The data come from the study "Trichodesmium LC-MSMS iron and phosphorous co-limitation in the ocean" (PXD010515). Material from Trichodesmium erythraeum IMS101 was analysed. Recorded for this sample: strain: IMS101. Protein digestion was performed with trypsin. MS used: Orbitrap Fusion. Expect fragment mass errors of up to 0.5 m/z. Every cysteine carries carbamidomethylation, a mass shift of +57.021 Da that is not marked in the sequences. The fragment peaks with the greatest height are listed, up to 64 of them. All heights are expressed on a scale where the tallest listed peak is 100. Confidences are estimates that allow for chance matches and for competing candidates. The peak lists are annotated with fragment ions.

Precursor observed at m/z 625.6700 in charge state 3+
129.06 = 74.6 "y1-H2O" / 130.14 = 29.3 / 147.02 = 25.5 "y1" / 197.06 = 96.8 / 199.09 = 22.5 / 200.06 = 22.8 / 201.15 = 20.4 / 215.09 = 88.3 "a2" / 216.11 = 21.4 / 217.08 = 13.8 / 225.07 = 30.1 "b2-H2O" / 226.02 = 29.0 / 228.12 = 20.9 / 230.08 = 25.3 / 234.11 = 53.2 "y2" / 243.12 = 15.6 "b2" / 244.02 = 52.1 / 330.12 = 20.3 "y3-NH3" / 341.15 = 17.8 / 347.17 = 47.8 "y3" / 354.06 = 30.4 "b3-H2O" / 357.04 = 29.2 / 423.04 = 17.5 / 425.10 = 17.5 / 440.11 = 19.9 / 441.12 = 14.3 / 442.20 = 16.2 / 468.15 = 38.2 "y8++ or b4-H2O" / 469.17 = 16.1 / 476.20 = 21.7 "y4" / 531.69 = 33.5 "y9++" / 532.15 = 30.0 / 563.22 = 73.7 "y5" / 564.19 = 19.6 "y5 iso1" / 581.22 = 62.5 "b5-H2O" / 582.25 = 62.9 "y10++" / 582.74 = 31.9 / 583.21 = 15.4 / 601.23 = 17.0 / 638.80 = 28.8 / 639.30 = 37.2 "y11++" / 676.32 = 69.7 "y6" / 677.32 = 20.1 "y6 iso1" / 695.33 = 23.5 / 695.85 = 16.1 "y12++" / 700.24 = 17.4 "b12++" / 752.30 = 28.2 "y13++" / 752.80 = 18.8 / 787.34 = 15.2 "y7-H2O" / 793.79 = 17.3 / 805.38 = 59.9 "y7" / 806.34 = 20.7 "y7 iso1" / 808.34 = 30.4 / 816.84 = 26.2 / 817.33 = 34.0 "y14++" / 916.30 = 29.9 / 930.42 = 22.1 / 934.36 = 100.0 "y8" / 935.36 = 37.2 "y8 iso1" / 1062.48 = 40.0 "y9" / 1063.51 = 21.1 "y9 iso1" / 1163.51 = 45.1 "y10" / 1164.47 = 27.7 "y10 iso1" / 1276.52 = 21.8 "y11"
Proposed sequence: ELENLLTKEELSELSK (prob. 99%)
Calculated mass: 1873.9884 Da | Error: -0.1 ppm | Share of listed intensity explained: 62% | Protein match: Spermatogenesis-associated protein 20-like TRX domain-containing protein (Tery_0863, Q117Q5) | Protein positions: 340-355 | Species: Trichodesmium erythraeum | Residues the ladder does not order: E1-L2